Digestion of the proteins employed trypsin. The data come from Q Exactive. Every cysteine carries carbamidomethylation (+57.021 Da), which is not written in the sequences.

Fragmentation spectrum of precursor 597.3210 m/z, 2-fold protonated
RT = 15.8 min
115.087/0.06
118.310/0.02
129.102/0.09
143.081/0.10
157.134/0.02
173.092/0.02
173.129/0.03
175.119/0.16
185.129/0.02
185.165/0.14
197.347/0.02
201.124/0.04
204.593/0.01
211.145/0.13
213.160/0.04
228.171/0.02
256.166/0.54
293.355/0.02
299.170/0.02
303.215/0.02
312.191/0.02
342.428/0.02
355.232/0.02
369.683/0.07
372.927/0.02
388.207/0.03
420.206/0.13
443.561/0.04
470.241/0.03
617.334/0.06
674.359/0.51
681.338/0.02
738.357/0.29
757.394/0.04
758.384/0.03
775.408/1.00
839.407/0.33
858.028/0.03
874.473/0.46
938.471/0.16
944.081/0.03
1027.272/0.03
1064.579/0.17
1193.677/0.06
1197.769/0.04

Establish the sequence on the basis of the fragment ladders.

For precursor m/z 597.3210 and charge 2+: neutral mass 1192.627 Da.

Series: y; read from: C-terminus; start: water plus a proton (19.018):
y1 175.119: +156.101 = R
y2 303.215: +128.096 = K
y? 681.338: +378.123 = an unresolved gap
y? 738.357: +57.019 = G
y? 839.407: +101.050 = T
y? 938.471: +99.064 = V
Whole peptide (MH+) minus the last y ion: 255.16 = perhaps R + V (order unknown)

b series from the N-terminal end, starting value H+ (1.007):
b2 143.081: +142.074 = a gap consistent with A + A
b3 256.166: +113.085 = L/I
b4 355.232: +99.066 = V

These steps get as far as [142.074 Da]LVTG[378.123 Da]KR, leaving the gaps open. Read L as L or I.

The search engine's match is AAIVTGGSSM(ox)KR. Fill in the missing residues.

- AA: calculated 142.074, observed 142.074
- GSSM(ox): calculated 378.121, observed 378.123
Peptide mass: 1192.623 Da (calculated).

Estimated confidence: 99%
Peak assignments: 775.408 y8-CH4SO, 256.166 b3, 674.359 y7-CH4SO, 874.473 y9-CH4SO, 839.407 y8, 738.357 y7, 938.471 y9, 175.119 y1, 420.206 y8 2+, 143.081 b2, 369.683 y7 2+, 115.087 a2, 617.334 y6-CH4SO, 388.207 y8-CH4SO 2+, 228.171 a3, 681.338 y6, 303.215 y2, 355.232 b4